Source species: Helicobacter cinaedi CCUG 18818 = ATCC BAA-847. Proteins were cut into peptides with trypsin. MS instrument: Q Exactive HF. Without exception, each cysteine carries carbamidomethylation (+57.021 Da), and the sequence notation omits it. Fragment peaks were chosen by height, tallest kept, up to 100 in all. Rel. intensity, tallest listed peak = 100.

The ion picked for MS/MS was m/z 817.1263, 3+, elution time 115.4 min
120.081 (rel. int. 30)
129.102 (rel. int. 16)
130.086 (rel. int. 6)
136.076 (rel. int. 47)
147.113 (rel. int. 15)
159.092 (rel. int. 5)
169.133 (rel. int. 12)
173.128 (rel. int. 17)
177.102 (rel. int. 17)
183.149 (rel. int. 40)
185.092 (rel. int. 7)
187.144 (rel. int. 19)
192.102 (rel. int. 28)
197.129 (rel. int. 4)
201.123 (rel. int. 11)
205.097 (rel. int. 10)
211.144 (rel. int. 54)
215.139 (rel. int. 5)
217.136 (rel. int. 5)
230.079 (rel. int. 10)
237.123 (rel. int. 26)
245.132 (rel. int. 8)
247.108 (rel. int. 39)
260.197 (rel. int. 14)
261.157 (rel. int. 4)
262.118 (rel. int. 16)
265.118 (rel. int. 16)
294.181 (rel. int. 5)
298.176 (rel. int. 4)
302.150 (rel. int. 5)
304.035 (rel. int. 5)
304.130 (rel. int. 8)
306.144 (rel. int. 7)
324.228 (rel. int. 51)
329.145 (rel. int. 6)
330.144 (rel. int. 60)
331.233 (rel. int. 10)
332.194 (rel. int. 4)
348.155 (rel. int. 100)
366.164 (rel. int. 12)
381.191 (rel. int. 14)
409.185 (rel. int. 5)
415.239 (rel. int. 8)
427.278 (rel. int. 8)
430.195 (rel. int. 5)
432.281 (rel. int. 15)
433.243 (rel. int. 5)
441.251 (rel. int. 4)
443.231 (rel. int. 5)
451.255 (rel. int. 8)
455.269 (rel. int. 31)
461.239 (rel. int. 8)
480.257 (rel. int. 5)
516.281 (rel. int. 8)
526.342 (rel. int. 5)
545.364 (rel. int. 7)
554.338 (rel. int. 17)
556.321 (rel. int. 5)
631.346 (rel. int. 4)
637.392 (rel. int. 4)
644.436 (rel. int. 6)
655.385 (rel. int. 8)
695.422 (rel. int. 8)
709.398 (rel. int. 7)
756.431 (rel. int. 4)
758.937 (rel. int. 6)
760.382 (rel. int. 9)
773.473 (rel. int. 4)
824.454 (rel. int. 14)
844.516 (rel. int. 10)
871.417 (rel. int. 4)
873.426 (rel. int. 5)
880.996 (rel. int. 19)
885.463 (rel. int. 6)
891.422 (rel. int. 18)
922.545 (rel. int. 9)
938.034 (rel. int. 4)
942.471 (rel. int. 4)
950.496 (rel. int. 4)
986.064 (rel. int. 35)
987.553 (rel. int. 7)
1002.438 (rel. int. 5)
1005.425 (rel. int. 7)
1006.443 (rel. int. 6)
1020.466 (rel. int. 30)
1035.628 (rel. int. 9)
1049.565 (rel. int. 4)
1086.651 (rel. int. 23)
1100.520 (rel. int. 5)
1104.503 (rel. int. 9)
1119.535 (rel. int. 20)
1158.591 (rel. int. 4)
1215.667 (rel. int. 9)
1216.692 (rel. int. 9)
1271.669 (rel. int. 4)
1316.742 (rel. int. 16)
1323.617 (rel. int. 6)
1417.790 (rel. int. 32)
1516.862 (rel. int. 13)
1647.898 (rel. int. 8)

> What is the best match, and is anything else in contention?
- YTTIPIIMVTTEGGKAEVITALK, probability 99%

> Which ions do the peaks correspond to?
129.102 -> y1-H2O | 130.086 -> y1-NH3 | 136.076 -> imm Y | 147.113 -> y1 | 237.123 -> a2 | 247.108 -> b2-H2O | 260.197 -> y2 | 265.118 -> b2 | 324.228 -> int(IPI) | 331.233 -> y3 | 348.155 -> b3-H2O | 366.164 -> b3 | 432.281 -> y4 | 455.269 -> int(PIIM) | 461.239 -> b4-H2O | 545.364 -> y5 | 554.338 -> int(PIIMV) | 644.436 -> y6 | 655.385 -> int(PIIMVT) | 709.398 -> y14(2+) | 758.937 -> y15(2+) | 773.473 -> y7 | 824.454 -> y16(2+) | 844.516 -> y8 | 880.996 -> y17(2+) | 986.064 -> y19(2+) | 1086.651 -> y11 | 1316.742 -> y13 | 1417.790 -> y14 | 1516.862 -> y15 | 1647.898 -> y16

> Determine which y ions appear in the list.
y1, y2, y3, y4, y5, y6, y7, y8, y11, y13, y14, y15, y16, y17 and y19.

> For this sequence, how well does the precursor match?
Taking 817.1256 as the calculated m/z, the error equals +0.9 ppm.